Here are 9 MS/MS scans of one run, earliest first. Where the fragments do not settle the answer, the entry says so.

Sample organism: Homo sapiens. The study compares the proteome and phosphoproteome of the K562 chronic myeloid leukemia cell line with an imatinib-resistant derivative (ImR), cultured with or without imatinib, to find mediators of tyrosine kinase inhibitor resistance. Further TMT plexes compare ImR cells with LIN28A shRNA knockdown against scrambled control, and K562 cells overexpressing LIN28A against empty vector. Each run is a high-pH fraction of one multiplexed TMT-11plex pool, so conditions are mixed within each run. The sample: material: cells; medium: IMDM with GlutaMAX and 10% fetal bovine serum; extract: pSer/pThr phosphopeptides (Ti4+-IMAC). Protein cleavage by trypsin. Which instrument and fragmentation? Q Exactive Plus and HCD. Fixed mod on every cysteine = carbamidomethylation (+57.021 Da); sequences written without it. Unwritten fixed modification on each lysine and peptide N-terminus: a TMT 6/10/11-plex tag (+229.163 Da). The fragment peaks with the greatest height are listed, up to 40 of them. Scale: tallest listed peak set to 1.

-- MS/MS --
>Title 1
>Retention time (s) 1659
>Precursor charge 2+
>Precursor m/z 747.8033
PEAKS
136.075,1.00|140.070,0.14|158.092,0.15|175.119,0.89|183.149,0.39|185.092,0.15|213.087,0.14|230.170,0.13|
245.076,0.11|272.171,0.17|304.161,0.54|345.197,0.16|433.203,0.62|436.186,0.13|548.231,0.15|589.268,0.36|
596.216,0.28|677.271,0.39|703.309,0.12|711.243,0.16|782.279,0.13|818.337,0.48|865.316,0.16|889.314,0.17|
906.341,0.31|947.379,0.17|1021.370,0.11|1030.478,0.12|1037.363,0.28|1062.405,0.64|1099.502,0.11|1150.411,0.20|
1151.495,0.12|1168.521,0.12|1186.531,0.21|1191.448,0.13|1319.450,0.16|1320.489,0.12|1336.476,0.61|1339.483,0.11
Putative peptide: DEDNDEDEER, probability 99%
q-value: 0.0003
From protein: DNA polymerase epsilon subunit 3 (POLE3, Q9NRF9)
Location: 124-133
Labelled peaks:
| m/z | ion |
|---|---|
| 175.119 | y1 |
| 304.161 | y2 |
| 433.203 | y3 |
| 548.231 | y4 |
| 677.271 | y5 |
| 906.341 | y7 |
| 1021.370 | y8 |
| 1150.411 | y9 |
| 345.197 | b1 |
| 589.268 | b3 |
| 703.309 | b4 |
| 818.337 | b5 |
| 947.379 | b6 |
| 1062.405 | b7 |
| 1191.448 | b8 |
| 1320.489 | b9 |
| 158.092 | y1-17 |
| 889.314 | y7-17 |
| 245.076 | ED internal |
| 230.170 | tag ion |

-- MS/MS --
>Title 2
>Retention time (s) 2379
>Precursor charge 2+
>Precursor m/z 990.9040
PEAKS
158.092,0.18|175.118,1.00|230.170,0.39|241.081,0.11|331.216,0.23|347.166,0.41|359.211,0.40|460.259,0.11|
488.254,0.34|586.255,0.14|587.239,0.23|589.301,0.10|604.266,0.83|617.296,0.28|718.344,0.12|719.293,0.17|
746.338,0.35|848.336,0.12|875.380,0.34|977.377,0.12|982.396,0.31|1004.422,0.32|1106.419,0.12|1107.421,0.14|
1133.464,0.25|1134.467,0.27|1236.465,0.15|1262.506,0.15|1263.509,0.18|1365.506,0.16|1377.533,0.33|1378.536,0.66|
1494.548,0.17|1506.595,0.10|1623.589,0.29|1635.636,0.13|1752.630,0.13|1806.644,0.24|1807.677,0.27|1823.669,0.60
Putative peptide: EEEEEEEEDQEGDR, probability 99%
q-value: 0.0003
From protein: Periodic tryptophan protein 2 homolog (PWP2, Q15269)
Location: 240-253
Labelled peaks:
| m/z | ion |
|---|---|
| 175.118 | y1 |
| 347.166 | y3 |
| 604.266 | y5 |
| 719.293 | y6 |
| 848.336 | y7 |
| 977.377 | y8 |
| 1106.419 | y9 |
| 359.211 | b1 |
| 488.254 | b2 |
| 617.296 | b3 |
| 746.338 | b4 |
| 875.380 | b5 |
| 1004.422 | b6 |
| 1133.464 | b7 |
| 1262.506 | b8 |
| 1377.533 | b9 |
| 158.092 | y1-17 |
| 586.255 | y5-18 |
| 587.239 | y5-17 |
| 331.216 | a1 |
| 460.259 | a2 |
| 589.301 | a3 |
| 718.344 | a4 |
| 230.170 | tag ion |
| 1107.421 | y9 isotope |
| 1134.467 | b7 isotope |
| 1263.509 | b8 isotope |

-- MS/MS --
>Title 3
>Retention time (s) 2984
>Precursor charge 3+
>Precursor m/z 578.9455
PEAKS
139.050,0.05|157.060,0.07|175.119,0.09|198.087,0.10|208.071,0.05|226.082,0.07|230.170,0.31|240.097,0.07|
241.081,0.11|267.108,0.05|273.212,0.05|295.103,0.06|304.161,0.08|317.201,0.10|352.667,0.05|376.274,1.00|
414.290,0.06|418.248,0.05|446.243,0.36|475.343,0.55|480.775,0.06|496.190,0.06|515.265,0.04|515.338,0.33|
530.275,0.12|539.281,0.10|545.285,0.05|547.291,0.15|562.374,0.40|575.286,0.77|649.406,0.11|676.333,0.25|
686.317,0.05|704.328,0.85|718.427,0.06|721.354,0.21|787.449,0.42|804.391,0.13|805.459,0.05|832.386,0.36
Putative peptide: SEEEQSS(+79.97)SSVK, probability 75%; or SEEEQS(+79.97)SSSVK, probability 20%
From protein: Heterogeneous nuclear ribonucleoproteins C1/C2 (HNRNPC, P07910)
Location: 233-243
Labelled peaks, taking the likeliest candidate:
| m/z | ion |
|---|---|
| 376.274 | y1 |
| 475.343 | y2 |
| 562.374 | y3 |
| 649.406 | y4 |
| 317.201 | b1 |
| 446.243 | b2 |
| 575.286 | b3 |
| 704.328 | b4 |
| 832.386 | b5 |
| 718.427 | y5-98 |
| 805.459 | y6-98 |
| 686.317 | b4-18 |
| 418.248 | a2 |
| 547.291 | a3 |
| 676.333 | a4 |
| 804.391 | a5 |
| 230.170 | tag ion |

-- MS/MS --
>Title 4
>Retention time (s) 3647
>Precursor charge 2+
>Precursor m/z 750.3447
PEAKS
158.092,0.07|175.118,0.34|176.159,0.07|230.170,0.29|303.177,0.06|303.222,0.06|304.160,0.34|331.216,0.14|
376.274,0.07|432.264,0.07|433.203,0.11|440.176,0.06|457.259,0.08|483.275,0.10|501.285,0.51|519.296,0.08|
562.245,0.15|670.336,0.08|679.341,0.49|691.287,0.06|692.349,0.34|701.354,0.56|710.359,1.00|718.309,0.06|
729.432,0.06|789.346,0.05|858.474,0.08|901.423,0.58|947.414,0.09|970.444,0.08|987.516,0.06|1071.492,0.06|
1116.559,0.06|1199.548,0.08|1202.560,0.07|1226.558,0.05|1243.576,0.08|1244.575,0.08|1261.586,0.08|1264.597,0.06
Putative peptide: TTS(+79.97)PLEEEER, probability 99%
From protein: Apoptotic chromatin condensation inducer in the nucleus (ACIN1, Q9UKV3)
Location: 363-372
Labelled peaks:
| m/z | ion |
|---|---|
| 175.118 | y1 |
| 304.160 | y2 |
| 433.203 | y3 |
| 562.245 | y4 |
| 691.287 | y5 |
| 901.423 | y7 |
| 331.216 | b1 |
| 432.264 | b2 |
| 158.092 | y1-17 |
| 970.444 | y8-98 |
| 1071.492 | y9-98 |
| 501.285 | b3-98 |
| 303.222 | a1 |
| 701.354 | p-98^2 |
| 230.170 | tag ion |

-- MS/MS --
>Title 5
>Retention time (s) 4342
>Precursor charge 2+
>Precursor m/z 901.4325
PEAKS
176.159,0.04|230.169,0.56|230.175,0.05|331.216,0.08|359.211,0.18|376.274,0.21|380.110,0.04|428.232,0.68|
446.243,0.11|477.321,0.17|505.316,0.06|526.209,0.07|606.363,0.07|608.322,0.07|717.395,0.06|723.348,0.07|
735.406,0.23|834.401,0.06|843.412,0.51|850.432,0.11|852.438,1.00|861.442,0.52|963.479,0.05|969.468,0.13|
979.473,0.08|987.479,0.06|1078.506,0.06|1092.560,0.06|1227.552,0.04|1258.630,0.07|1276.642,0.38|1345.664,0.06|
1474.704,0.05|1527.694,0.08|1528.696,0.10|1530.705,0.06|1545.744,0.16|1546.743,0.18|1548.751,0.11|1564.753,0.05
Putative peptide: ES(+79.97)PSLEDEETK, probability 98%
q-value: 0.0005
From protein: Remodeling and spacing factor 1 (RSF1, Q96T23)
Location: 226-236
Labelled peaks:
| m/z | ion |
|---|---|
| 376.274 | y1 |
| 477.321 | y2 |
| 606.363 | y3 |
| 735.406 | y4 |
| 850.432 | y5 |
| 979.473 | y6 |
| 1092.560 | y7 |
| 1276.642 | y9 |
| 359.211 | b1 |
| 526.209 | b2 |
| 717.395 | y4-18 |
| 1258.630 | y9-18 |
| 1345.664 | y10-98 |
| 428.232 | b2-98 |
| 969.468 | b7-98 |
| 1227.552 | b9-98 |
| 331.216 | a1 |
| 852.438 | p-98^2 |
| 230.169 | tag ion |

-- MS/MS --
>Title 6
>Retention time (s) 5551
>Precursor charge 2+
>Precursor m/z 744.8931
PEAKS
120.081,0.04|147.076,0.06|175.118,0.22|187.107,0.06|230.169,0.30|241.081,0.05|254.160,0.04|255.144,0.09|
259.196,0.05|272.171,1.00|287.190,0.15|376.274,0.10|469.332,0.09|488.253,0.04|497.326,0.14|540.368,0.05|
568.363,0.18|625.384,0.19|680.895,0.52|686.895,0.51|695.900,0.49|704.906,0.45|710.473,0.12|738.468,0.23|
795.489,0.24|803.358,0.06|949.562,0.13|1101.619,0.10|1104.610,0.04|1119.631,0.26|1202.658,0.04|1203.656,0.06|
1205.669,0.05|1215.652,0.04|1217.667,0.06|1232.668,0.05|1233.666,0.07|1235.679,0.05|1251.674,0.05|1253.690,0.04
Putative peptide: GPLAGLGPGST(+79.97)PR, probability 95%
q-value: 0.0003
From protein: Nuclear pore complex protein Nup133 (NUP133, Q8WUM0)
Location: 18-30
Labelled peaks:
| m/z | ion |
|---|---|
| 175.118 | y1 |
| 272.171 | y2 |
| 287.190 | b1 |
| 497.326 | b3 |
| 568.363 | b4 |
| 625.384 | b5 |
| 738.468 | b6 |
| 795.489 | b7 |
| 949.562 | b9 |
| 254.160 | y2-18 |
| 255.144 | y2-17 |
| 1104.610 | y12-98 |
| 1119.631 | b11-98 |
| 259.196 | a1 |
| 469.332 | a3 |
| 540.368 | a4 |
| 710.473 | a6 |
| 695.900 | p-98^2 |
| 230.169 | tag ion |

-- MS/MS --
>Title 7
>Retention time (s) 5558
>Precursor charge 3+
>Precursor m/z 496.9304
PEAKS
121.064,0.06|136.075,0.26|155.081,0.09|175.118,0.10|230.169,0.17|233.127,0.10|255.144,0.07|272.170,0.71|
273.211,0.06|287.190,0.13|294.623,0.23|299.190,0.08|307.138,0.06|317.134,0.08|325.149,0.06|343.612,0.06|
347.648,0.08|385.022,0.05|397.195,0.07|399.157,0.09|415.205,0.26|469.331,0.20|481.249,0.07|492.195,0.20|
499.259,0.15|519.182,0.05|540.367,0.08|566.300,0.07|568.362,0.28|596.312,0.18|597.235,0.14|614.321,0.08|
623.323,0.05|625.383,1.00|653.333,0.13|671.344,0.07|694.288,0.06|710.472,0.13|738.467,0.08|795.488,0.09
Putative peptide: GPLAGLGPGST(+79.97)PR, probability 90%; or GPLAGLGPGS(+79.97)TPR, probability 5%
From protein: Nuclear pore complex protein Nup133 (NUP133, Q8WUM0)
Location: 18-30
Labelled peaks, taking the likeliest candidate:
| m/z | ion |
|---|---|
| 175.118 | y1 |
| 272.170 | y2 |
| 597.235 | y5 |
| 694.288 | y6 |
| 347.648 | y6^2 |
| 287.190 | b1 |
| 568.362 | b4 |
| 625.383 | b5 |
| 738.467 | b6 |
| 795.488 | b7 |
| 255.144 | y2-17 |
| 499.259 | y5-98 |
| 596.312 | y6-98 |
| 653.333 | y7-98 |
| 469.331 | a3 |
| 540.367 | a4 |
| 710.472 | a6 |
| 155.081 | GP internal |
| 230.169 | tag ion |

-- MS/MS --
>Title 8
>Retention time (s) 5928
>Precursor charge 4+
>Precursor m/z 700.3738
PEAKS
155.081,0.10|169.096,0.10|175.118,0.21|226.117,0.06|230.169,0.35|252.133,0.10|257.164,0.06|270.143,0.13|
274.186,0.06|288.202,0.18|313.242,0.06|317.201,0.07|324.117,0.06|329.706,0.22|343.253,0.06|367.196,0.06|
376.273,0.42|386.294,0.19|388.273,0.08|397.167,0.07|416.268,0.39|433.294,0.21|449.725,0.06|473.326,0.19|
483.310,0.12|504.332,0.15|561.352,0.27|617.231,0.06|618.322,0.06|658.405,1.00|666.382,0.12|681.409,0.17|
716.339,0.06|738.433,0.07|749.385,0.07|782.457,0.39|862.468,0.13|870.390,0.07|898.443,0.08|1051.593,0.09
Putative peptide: SVPPATPATPTS(+79.97)PATVDAAVPGAGK, probability 65%; or SVPPATPATPT(+79.97)SPATVDAAVPGAGK, probability 10%; or SVPPATPATPTSPAT(+79.97)VDAAVPGAGK, probability 10%
From protein: Phostensin (PPP1R18, Q6NYC8)
Location: 479-503
Labelled peaks, taking the likeliest candidate:
| m/z | ion |
|---|---|
| 376.273 | y1 |
| 433.294 | y2 |
| 504.332 | y3 |
| 561.352 | y4 |
| 658.405 | y5 |
| 329.706 | y5^2 |
| 317.201 | b1 |
| 416.268 | b2 |
| 681.409 | b5 |
| 782.457 | b6 |
| 1051.593 | b9 |
| 388.273 | a2 |
| 155.081 | PG internal |
| 169.096 | PA internal |
| 226.117 | PGA internal |
| 252.133 | PAT-18 internal |
| 270.143 | PAT internal |
| 367.196 | PPAT internal |
| 230.169 | tag ion |

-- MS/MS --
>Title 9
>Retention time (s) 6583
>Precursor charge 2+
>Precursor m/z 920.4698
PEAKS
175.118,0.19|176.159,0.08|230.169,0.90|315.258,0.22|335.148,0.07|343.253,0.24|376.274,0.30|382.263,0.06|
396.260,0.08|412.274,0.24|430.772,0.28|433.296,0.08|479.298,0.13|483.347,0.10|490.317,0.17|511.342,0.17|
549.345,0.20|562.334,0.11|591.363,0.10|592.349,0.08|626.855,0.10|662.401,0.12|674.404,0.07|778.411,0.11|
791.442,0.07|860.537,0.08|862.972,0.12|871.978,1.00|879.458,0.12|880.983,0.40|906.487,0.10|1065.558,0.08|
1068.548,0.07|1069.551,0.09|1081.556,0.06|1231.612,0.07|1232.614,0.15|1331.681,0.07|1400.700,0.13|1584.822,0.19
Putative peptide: IS(+79.97)VYYNEATGGK, probability 99%
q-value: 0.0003
From protein: Tubulin beta chain (TUBB, P07437)
Location: 47-58
Labelled peaks:
| m/z | ion |
|---|---|
| 376.274 | y1 |
| 433.296 | y2 |
| 490.317 | y3 |
| 591.363 | y4 |
| 662.401 | y5 |
| 791.442 | y6 |
| 1068.548 | y8 |
| 1231.612 | y9 |
| 343.253 | b1 |
| 412.274 | b2-98 |
| 511.342 | b3-98 |
| 674.404 | b4-98 |
| 315.258 | a1 |
| 230.169 | tag ion |